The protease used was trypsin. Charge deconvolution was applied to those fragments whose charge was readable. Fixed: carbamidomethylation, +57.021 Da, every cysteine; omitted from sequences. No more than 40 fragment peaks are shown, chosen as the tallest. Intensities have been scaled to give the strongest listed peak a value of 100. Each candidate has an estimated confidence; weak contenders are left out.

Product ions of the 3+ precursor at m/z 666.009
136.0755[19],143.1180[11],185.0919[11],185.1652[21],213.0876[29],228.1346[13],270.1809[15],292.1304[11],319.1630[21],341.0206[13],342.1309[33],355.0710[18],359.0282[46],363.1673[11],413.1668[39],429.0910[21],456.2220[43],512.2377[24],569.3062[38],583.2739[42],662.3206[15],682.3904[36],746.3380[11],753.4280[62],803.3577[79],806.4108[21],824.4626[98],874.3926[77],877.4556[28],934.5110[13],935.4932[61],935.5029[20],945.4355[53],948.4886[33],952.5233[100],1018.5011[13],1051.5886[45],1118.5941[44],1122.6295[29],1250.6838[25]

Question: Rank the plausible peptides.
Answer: PDEAVAYGAAVQAAILHGDK
Confidence: 99%
Not ruled out: none found

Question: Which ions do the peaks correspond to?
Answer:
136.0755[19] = imm. Y,143.1180[11] = ?,185.0919[11] = a2,185.1652[21] = ?,213.0876[29] = b2,228.1346[13] = int. VQ,270.1809[15] = ?,292.1304[11] = int. AYG,319.1630[21] = y3,341.0206[13] = ?,342.1309[33] = b3,355.0710[18] = ?,359.0282[46] = ?,363.1673[11] = int. AYGA,413.1668[39] = b4,429.0910[21] = ?,456.2220[43] = y4,512.2377[24] = b5,569.3062[38] = y5,583.2739[42] = b6,662.3206[15] = ?,682.3904[36] = y6,746.3380[11] = b7,753.4280[62] = y7,803.3577[79] = b8,806.4108[21] = ?,824.4626[98] = y8,874.3926[77] = b9,877.4556[28] = ?,934.5110[13] = y9-H2O,935.4932[61] = y9-NH3,935.5029[20] = ?,945.4355[53] = b10,948.4886[33] = ?,952.5233[100] = y9,1018.5011[13] = ?,1051.5886[45] = y10,1118.5941[44] = ?,1122.6295[29] = y11,1250.6838[25] = y13